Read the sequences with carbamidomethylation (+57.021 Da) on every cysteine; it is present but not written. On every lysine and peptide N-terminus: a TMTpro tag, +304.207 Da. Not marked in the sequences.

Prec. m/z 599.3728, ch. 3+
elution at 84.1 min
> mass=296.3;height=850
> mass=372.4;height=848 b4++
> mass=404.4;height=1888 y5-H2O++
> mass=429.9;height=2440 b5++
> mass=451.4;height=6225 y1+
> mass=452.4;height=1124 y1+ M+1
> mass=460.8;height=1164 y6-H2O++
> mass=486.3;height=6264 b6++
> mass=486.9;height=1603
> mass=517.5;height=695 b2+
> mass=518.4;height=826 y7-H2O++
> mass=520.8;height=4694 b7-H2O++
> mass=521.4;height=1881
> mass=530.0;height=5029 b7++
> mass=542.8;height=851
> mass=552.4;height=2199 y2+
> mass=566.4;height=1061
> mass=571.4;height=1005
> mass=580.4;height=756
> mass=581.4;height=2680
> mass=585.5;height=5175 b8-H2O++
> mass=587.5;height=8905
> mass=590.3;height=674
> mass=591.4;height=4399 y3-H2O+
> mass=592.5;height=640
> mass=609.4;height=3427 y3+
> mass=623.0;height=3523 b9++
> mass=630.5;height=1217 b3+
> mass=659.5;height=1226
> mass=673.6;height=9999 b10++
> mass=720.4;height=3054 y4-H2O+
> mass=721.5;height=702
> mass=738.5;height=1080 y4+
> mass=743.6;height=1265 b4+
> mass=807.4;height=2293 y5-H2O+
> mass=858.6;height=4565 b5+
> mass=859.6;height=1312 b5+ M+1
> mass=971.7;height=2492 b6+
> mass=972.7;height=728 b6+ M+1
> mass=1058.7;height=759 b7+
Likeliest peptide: LVLLDLSEGTK [high, 99%]
Mods: only the fixed ones | Formula: C69[13C]14H144N14[15N]4O24 | Calculated mass: 1795.0952 Da | Error: +0.8 ppm

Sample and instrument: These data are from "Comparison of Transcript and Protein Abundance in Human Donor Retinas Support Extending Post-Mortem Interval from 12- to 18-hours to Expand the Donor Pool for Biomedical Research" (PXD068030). Species of origin: Homo sapiens. Retina punches were lysed in SDS/TEAB by bead beating and sonication, then S-Trap trypsin digested and TMTpro 16-plex labelled. The mixture was split into 20 online high-pH fractions, then run on low-pH 140-min RP LC on an Orbitrap Eclipse with SPS-MS3. The peptides come from proteins digested with trypsin. The mass spectrometer used was Orbitrap Eclipse, with CID as the fragmentation method. The fragment scans are low resolution (about ±0.5 m/z).